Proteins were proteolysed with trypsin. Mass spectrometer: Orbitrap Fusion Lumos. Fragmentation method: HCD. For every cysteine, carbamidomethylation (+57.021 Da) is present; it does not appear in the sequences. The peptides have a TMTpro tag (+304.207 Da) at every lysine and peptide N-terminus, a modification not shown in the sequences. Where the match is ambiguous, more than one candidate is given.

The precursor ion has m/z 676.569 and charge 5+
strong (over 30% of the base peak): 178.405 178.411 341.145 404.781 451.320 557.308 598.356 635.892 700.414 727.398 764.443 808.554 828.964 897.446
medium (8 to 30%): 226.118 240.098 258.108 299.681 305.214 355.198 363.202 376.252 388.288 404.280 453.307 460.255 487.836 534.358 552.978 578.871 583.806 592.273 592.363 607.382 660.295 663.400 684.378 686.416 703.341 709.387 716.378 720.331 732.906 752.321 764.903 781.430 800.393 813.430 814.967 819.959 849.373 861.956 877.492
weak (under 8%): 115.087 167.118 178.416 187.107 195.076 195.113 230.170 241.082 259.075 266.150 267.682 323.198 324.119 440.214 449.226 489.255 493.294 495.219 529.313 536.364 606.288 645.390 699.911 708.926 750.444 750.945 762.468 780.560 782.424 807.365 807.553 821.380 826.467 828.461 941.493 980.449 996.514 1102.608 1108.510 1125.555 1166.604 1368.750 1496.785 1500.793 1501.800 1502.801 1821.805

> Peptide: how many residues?
Its length is 24 residues.

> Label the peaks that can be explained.
y1 (451.320), y2 (598.356), y2 2+ (299.681), y3 (727.398), y4 (826.467), y5 (941.493), y7 (1166.604), y7 2+ (583.806), y10 2+ (716.378), y11 2+ (764.903), y12 2+ (813.430), y13 2+ (861.956), b1 (376.252), b2 (808.554), b2 2+ (404.781), b3 2+ (453.307), b6 2+ (578.871), b7 2+ (607.382), b8 2+ (635.892), b9 2+ (700.414), b10 2+ (764.443), b11 2+ (828.964), b12 2+ (877.492), y2-CH4SO (534.358), y2-CH4SO 2+ (267.682), y3-CH4SO (663.400), y3-H2O (709.387), y3-H2O 2+ (355.198), y4-CH4SO (762.468), y7-CH4SO (1102.608), y10-CH4SO 2+ (684.378), y11-CH4SO 2+ (732.906), y12-CH4SO 2+ (781.430), b11-H2O 2+ (819.959), a2 (780.560), int PP-CO (167.118), int PP (195.113), int PQ (226.118), int EQ-H2O (240.098), int EQ (258.108), int PPA (266.150), int PQD (341.145), int PPPA (363.202), int PQDV (440.214), int PPPPA (460.255), int PPGGGE (495.219), int PPPPPA (557.308), int PPAPQD (606.288), tag ion (305.214)

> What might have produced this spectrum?
#1 AKPPPGGGEQEPPPPPAPQDVEM(+15.99)K (confidence 0.99)

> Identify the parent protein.
26S proteasome non-ATPase regulatory subunit 3 (PSMD3, O43242), residues 15 to 38.

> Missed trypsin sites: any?
None present.

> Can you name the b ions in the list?
b1, b2, b3, b6, b7, b8, b9, b10, b11 and b12.